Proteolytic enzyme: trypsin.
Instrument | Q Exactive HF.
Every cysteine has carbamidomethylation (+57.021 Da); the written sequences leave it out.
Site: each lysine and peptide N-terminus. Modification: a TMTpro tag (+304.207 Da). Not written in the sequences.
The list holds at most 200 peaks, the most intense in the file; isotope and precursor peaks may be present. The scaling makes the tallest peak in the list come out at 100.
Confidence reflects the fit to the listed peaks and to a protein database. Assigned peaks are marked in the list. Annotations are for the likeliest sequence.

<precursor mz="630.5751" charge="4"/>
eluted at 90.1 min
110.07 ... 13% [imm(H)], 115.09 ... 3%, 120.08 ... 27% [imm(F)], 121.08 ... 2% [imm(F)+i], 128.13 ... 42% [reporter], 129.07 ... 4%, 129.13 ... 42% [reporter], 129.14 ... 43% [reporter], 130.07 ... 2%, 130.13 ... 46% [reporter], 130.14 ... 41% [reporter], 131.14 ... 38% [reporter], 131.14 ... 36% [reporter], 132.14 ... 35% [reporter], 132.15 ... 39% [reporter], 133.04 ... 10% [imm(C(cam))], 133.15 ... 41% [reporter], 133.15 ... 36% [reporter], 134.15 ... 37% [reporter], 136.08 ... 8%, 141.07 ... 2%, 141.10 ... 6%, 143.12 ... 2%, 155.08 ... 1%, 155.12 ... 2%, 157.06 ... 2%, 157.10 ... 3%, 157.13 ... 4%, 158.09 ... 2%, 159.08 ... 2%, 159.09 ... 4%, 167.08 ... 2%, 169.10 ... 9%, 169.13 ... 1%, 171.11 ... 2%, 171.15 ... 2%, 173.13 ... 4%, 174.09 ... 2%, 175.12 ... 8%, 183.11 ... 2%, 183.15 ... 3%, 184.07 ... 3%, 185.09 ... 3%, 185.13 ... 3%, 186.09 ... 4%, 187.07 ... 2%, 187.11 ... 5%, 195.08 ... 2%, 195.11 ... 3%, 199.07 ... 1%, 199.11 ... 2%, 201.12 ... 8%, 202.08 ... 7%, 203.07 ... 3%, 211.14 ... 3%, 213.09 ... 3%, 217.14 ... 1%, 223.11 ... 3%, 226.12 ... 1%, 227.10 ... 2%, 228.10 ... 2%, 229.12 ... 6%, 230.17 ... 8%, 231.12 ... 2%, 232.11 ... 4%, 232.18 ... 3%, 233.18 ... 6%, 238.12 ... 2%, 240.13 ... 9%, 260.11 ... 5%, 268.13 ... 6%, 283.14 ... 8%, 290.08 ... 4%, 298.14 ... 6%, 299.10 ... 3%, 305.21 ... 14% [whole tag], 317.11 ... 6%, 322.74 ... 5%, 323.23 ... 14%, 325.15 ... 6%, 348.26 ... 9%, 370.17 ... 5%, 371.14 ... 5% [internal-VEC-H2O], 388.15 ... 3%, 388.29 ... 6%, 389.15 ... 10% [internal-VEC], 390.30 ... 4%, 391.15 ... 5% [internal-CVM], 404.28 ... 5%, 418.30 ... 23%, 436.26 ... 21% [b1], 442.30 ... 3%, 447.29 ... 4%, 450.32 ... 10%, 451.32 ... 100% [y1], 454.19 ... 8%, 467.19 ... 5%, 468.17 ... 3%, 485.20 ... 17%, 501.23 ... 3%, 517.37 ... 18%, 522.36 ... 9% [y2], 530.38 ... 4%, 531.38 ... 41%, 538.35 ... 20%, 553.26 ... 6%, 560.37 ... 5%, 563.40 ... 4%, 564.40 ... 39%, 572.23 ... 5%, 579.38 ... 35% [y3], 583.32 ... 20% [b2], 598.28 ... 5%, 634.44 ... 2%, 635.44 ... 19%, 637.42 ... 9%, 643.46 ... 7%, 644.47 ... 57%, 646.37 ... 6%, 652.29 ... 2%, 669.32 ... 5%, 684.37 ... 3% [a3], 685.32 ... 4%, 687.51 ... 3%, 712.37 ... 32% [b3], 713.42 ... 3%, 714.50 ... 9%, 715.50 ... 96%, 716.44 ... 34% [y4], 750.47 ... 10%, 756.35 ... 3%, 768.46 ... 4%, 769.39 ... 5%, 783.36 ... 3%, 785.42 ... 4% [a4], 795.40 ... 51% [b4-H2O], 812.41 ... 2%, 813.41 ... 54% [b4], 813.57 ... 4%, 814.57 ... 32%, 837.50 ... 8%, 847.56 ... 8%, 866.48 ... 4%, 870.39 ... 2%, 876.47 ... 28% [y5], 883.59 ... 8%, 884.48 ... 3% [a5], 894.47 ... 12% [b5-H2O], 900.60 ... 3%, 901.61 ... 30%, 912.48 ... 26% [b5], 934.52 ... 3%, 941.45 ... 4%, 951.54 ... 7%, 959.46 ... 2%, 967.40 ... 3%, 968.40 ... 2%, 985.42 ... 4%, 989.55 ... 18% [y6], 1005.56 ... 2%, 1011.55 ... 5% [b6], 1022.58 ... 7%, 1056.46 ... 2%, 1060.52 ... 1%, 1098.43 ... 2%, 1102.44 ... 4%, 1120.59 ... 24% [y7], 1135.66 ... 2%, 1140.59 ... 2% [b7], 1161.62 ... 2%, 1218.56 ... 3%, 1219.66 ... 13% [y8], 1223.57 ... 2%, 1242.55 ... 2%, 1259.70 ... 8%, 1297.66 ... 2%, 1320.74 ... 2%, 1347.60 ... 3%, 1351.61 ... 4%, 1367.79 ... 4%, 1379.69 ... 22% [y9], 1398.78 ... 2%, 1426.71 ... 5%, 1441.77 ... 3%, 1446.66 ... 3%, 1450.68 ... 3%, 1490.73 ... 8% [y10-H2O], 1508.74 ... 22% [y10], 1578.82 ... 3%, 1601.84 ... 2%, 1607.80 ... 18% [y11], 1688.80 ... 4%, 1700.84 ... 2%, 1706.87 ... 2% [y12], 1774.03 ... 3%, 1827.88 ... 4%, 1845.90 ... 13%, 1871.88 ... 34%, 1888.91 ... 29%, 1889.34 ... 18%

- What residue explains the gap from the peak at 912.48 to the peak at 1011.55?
  The residue matching the gap of 99.07 is valine (V), residue mass 99.07.

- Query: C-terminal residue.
  Lysine (K)

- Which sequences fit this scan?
  MFETVVECVMLCHGAK (near certain, 99%)

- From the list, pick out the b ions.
  b1, b2, b3, b4, b5, b6 and b7.

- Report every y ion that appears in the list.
  y1, y2, y3, y4, y5, y6, y7, y8, y9, y10, y11 and y12.

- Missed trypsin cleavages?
  No missed sites.

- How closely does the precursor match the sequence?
  Theoretical m/z 630.5748; mass error +0.4 ppm.